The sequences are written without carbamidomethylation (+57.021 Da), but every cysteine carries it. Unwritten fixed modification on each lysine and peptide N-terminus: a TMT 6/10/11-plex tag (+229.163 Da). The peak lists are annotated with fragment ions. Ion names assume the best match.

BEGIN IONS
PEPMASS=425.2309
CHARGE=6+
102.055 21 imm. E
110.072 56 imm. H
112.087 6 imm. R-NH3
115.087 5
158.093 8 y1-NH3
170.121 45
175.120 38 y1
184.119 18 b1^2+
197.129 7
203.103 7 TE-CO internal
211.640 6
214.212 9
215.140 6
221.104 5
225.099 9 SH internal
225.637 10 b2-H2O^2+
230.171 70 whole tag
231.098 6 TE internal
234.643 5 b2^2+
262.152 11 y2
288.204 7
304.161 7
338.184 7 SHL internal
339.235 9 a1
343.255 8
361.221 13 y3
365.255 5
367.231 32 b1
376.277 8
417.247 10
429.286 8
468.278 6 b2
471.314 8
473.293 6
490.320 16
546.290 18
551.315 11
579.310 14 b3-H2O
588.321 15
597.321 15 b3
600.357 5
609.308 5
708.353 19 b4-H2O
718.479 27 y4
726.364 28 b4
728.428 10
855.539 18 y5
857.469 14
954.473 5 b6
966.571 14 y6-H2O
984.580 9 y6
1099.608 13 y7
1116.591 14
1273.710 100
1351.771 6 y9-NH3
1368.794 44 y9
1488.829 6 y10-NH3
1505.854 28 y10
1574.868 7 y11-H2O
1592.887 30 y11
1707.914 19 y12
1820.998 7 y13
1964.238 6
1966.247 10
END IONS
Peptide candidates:
1) HTEELDSHLRDEHKVSR	99%
PTMs: only the fixed ones; Monoisotopic mass: 2545.3403 Da; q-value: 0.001; Taxon: Homo sapiens; Measured neutral mass: 2545.342 Da; Residues the ladder does not order: L9-R10

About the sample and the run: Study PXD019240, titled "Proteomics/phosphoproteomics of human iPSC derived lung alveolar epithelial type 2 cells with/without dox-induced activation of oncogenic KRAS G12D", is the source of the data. In terms of species, the sample is from Homo sapiens. Sample conditions: strain: iPSC line with NKX2-1 GFP and SFTPC tdTomato reporters; material: iPSC-derived alveolar epithelial type 2 cells; genotype: doxycycline-inducible KRAS G12D in AAVS1; extract: whole proteome; tmt mix: doxycycline vs vehicle. Enzyme: trypsin. Spectra from Q Exactive HF-X. Fragments with a clear isotope pattern were recalculated as singly charged ions.